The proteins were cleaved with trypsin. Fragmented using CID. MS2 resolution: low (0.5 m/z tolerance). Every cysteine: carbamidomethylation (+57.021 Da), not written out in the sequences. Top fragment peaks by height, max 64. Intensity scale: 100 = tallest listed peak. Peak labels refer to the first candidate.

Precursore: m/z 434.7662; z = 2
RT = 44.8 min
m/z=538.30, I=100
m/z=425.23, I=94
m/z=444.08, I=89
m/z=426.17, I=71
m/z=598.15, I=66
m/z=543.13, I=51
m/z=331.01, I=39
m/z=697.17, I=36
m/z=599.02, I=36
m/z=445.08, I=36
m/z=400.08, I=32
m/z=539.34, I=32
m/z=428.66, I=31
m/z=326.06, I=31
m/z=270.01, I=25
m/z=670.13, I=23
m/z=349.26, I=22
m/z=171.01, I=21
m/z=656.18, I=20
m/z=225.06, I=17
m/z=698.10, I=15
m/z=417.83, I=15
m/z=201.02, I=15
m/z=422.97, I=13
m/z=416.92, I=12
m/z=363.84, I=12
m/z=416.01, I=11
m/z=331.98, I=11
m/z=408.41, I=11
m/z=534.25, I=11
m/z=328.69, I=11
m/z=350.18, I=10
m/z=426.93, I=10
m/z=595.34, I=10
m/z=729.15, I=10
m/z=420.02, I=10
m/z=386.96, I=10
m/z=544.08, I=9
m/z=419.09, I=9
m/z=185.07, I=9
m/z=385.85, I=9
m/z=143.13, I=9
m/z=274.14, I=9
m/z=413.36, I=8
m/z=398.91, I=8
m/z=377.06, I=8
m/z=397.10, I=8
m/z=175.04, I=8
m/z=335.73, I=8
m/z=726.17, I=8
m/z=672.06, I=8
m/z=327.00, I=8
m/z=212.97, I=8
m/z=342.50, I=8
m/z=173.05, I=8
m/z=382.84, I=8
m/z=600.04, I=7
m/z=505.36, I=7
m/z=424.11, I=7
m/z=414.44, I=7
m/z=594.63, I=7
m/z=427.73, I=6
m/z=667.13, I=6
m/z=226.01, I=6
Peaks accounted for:
ion	m/z
y1	175.04
y2	274.14
y3	331.01
y4	444.08
y5	543.13
y6	656.18
y6^2	328.69
y7^2	377.06
b2	212.97
b3	326.06
b5	538.30
b6	595.34
y4 isotope	445.08
b5 isotope	539.34
y5 isotope	544.08
Suggested sequence: DPLVLGVR, 99%
Mods: none
Elemental formula: C39H69N11O11
Calculated monoisotopic mass: 867.5178 Da
Precursor error: +0.1 ppm
Explained intensity: 36%
Order taken from the database: none